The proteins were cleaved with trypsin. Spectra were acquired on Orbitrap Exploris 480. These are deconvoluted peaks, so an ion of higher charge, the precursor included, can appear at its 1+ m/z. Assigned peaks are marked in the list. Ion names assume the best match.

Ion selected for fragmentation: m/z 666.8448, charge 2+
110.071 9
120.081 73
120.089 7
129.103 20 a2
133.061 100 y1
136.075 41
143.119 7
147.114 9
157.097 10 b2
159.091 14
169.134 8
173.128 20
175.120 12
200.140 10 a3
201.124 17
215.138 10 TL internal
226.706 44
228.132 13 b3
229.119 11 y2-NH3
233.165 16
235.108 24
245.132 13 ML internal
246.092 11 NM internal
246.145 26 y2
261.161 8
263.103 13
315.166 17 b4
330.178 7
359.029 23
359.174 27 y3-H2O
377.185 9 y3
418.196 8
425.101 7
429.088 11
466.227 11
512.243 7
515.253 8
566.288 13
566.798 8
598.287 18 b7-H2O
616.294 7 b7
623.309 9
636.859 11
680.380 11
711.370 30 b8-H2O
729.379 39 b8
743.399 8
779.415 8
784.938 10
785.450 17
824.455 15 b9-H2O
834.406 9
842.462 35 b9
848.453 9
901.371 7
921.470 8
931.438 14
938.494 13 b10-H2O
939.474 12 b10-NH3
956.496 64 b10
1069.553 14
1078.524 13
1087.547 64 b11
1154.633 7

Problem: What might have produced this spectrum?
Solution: VGASEATLLNMLN, 99%

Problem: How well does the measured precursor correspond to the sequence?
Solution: The mass error is -0.3 ppm, as the calculated m/z is 666.8450.